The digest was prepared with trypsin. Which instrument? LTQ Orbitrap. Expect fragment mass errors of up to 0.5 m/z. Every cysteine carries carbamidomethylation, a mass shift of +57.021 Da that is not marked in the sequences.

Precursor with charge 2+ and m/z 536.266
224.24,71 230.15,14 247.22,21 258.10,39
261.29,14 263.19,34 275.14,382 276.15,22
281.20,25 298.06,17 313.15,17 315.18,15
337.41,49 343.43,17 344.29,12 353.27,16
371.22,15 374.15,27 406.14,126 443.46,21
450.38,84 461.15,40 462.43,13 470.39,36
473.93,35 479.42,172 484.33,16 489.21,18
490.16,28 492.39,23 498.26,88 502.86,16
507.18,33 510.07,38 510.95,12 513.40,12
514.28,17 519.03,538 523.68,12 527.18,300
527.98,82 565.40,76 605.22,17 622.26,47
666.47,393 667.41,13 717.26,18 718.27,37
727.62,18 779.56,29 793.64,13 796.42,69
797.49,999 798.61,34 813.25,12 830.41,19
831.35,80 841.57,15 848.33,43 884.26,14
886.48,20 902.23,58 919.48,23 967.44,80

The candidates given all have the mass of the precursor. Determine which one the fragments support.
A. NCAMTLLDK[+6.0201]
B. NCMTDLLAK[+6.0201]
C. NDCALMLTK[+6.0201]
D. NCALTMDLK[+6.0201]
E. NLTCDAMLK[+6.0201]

B fits best.

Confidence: high
Labelled peaks: 797.49 [y7], 666.47 [y6], 275.14 [b2], 527.18 [precursor-H2O^2], 479.42 [y8^2], 406.14 [b3], 450.38 [y4], 831.35 [b7-NH3], 565.40 [y5], 224.24 [y2], 337.41 [y3], 622.26 [b5], 848.33 [b7], 258.10 [b2-NH3], 718.27 [b6-NH3], 798.61 [y7 13C], 507.18 [b4], 779.56 [y7-H2O], 490.16 [b4-NH3], 919.48 [b8], 247.22 [a2], 667.41 [y6 13C]